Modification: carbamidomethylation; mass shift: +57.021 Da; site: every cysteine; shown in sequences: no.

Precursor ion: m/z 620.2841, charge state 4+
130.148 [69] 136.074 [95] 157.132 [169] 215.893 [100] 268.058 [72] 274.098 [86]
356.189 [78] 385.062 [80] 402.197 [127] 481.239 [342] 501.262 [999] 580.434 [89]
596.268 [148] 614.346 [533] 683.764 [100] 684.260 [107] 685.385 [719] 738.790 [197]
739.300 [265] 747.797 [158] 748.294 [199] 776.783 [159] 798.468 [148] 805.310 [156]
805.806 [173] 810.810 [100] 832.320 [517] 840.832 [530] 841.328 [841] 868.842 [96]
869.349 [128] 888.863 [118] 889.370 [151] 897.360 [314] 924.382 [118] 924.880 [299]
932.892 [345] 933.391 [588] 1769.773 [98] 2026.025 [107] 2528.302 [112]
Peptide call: KSADVLALADEAGFYFFNGNYK with a potassium ion in place of a proton (+37.956 Da); the site is not settled
Match probability: 0.40
Precursor neutral mass: 2477.107 Da
Explained peaks: imm. Y 136.074, b4 402.197, y4 481.239, b5 501.262, b6 614.346, b7 685.385, y12-18^2 738.790, y12-17^2 739.300, y12^2 747.797, y12^2+i 748.294, b8 798.468, y13^2 805.310, y13^2+i 805.806, y14-17^2 832.320, y14^2 840.832, y14^2+i 841.328, y15-17^2 888.863, y15-17^2+i 889.370, y15^2 897.360, y16-17^2 924.382, y16^2 932.892, y16^2+i 933.391

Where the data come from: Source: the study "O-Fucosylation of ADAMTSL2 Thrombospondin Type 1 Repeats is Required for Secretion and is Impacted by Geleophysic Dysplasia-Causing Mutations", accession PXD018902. In terms of species, the sample is from Mus musculus. Sample conditions: strain: HEK293T (expression host); material: purified recombinant ADAMTSL2-Myc-6xHis protein. The enzyme used for digestion was trypsin. Run on Q Exactive, fragmented with HCD.